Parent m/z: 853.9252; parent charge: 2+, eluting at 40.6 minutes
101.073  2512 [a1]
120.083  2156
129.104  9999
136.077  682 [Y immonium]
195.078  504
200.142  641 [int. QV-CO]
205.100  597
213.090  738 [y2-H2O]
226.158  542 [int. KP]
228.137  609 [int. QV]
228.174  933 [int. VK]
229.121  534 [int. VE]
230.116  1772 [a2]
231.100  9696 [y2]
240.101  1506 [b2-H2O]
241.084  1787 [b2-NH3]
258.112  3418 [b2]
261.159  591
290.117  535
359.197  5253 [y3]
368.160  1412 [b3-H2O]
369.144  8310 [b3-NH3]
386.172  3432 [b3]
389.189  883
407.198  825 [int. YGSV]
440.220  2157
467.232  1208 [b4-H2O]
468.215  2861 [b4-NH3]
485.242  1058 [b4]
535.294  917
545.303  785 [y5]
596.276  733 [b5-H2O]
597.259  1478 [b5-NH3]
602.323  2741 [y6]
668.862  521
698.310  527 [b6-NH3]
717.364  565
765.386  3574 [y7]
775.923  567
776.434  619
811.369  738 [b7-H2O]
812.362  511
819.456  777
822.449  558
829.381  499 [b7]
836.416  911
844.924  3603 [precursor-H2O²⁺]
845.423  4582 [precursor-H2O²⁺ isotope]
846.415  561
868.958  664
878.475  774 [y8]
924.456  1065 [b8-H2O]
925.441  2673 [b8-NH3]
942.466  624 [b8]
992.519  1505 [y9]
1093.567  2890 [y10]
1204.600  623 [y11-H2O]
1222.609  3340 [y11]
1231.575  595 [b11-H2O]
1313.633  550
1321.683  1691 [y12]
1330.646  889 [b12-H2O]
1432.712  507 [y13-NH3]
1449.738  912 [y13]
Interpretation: QEQVETNIYGSVKPD
Reliability: secure, 99%
Modifications: none
Molecular formula: C73H115N19O28
Monoisotopic mass: 1705.8159 Da
Bond coverage: 11 of 14
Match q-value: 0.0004
Protein's organism: Leuconostoc gelidum
Precursor neutral mass: 1705.836 Da
Specificity: one end was not made by the enzyme

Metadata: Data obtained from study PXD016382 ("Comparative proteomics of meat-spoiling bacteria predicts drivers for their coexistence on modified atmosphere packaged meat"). Sample details: material: bacterial cells; medium: meat simulation medium; time: exponential growth phase. Peptides were generated by digestion with trypsin. Note that the data were acquired on Q Exactive HF-X with HCD fragmentation.